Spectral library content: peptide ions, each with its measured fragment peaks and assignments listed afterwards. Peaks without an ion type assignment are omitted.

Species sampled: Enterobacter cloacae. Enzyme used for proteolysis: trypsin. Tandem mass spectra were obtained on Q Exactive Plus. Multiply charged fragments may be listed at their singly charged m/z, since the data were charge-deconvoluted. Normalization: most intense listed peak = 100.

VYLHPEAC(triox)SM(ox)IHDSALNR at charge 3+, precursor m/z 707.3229
175.119:20 y_1
223.156:9 internal LH-CO
235.145:12 a_2
251.151:15 internal LH
263.140:21 b_2
298.140:7 internal PEA
473.284:13 y_4
485.288:22 a_4
513.284:29 b_4
560.319:22 y_5
675.343:52 y_6
810.416:29 b_7
812.403:100 y_7
925.487:27 y_8
1072.521:18 y_9
1095.558:28 y_10-CH4SO
1159.556:82 y_10
1543.682:39 y_14-CH4SO
1607.675:30 y_14
Estimated confidence: highly likely